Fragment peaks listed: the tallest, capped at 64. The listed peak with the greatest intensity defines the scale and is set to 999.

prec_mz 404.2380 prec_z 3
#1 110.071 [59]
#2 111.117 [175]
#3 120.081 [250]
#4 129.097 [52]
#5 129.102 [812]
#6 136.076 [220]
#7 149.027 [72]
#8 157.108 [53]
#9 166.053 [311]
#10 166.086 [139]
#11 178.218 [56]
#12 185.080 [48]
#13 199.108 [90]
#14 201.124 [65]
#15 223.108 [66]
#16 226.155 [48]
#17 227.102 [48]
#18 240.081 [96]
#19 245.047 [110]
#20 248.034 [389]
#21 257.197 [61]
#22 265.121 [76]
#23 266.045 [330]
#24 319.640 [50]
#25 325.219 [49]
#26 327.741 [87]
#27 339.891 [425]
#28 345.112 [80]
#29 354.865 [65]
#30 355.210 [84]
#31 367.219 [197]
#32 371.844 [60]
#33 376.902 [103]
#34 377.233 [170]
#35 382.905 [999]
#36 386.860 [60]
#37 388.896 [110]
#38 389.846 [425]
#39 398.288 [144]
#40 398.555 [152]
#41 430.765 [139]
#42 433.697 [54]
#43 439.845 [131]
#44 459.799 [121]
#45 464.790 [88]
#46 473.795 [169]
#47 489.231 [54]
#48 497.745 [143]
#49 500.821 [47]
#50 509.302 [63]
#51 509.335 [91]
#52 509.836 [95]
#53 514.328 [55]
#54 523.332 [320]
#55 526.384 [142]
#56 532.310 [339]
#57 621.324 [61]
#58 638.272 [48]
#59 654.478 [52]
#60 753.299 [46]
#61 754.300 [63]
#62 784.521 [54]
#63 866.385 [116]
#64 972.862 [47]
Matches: {"RLKKKEYVM[+15.9949]": "99%"}
PTMs: oxidation on M9 | Calculated mass: 1209.6904 Da | Precursor error: +1.5 ppm | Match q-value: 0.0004 | Protein's organism: Homo sapiens | Order not shown by the fragments: R1-K3, E6-Y7
Interpreted peaks:
#1 110.071 [59] "unassigned"
#2 111.117 [175] "unassigned"
#3 120.081 [250] "unassigned"
#4 129.097 [52] "unassigned"
#5 129.102 [812] "unassigned"
#6 136.076 [220] "immonium Y"
#7 149.027 [72] "unassigned"
#8 157.108 [53] "unassigned"
#9 166.053 [311] "y1"
#10 166.086 [139] "unassigned"
#11 178.218 [56] "unassigned"
#12 185.080 [48] "unassigned"
#13 199.108 [90] "unassigned"
#14 201.124 [65] "y2-CH4SO"
#15 223.108 [66] "unassigned"
#16 226.155 [48] "unassigned"
#17 227.102 [48] "unassigned"
#18 240.081 [96] "unassigned"
#19 245.047 [110] "unassigned"
#20 248.034 [389] "unassigned"
#21 257.197 [61] "unassigned"
#22 265.121 [76] "y2"
#23 266.045 [330] "unassigned"
#24 319.640 [50] "unassigned"
#25 325.219 [49] "unassigned"
#26 327.741 [87] "b5 2+"
#27 339.891 [425] "unassigned"
#28 345.112 [80] "unassigned"
#29 354.865 [65] "unassigned"
#30 355.210 [84] "unassigned"
#31 367.219 [197] "unassigned"
#32 371.844 [60] "unassigned"
#33 376.902 [103] "unassigned"
#34 377.233 [170] "unassigned"
#35 382.905 [999] "prec-CH4SO 3+"
#36 386.860 [60] "unassigned"
#37 388.896 [110] "unassigned"
#38 389.846 [425] "unassigned"
#39 398.288 [144] "b3"
#40 398.555 [152] "unassigned"
#41 430.765 [139] "unassigned"
#42 433.697 [54] "unassigned"
#43 439.845 [131] "unassigned"
#44 459.799 [121] "unassigned"
#45 464.790 [88] "b7-H2O 2+"
#46 473.795 [169] "b7 2+"
#47 489.231 [54] "unassigned"
#48 497.745 [143] "unassigned"
#49 500.821 [47] "unassigned"
#50 509.302 [63] "unassigned"
#51 509.335 [91] "unassigned"
#52 509.836 [95] "unassigned"
#53 514.328 [55] "b8-H2O 2+"
#54 523.332 [320] "b8 2+"
#55 526.384 [142] "b4"
#56 532.310 [339] "unassigned"
#57 621.324 [61] "y5-CH4SO"
#58 638.272 [48] "unassigned"
#59 654.478 [52] "b5"
#60 753.299 [46] "unassigned"
#61 754.300 [63] "unassigned"
#62 784.521 [54] "unassigned"
#63 866.385 [116] "unassigned"
#64 972.862 [47] "unassigned"

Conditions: Species: Homo sapiens. Recorded for this sample: extract: HLA-I bound peptides (immunoprecipitation). The peptides under study were measured in the absence of a protease digestion step. Fragmentation by HCD; spectra measured on Orbitrap Fusion Lumos.